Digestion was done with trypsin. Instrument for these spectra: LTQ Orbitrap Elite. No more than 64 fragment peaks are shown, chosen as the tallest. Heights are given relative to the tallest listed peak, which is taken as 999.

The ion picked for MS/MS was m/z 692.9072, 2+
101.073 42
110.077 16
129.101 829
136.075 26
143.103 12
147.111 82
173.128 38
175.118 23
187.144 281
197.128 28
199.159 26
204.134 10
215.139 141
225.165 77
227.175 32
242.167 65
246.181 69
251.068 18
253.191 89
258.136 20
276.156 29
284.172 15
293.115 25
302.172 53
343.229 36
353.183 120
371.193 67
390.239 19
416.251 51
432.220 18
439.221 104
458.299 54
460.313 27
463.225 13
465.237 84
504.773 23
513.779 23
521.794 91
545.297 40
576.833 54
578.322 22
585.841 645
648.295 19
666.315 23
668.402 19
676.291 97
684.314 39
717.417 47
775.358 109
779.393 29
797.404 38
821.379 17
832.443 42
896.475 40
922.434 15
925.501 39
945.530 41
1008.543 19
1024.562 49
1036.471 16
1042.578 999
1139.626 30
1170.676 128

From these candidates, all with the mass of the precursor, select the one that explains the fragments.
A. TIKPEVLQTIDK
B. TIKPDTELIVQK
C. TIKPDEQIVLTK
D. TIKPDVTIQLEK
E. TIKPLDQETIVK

TIKPLDQETIVK (E).

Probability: 0.99
Peak identities: immonium Q = 101.07; y1-H2O = 129.10; y1 = 147.11; a2 = 187.14; b2-H2O = 197.13; b2 = 215.14; y2 = 246.18; b3 = 343.23; y4 = 460.31; b9-H2O^2 = 504.77; b9^2 = 513.78; y9^2 = 521.79; y10-H2O^2 = 576.83; y10^2 = 585.84; b6 = 668.40; y6 = 717.42; y7 = 832.44; b8 = 925.50; y8 = 945.53; b9-H2O = 1008.54; y9-H2O = 1024.56; y9 = 1042.58; b10 = 1139.63; y10 = 1170.68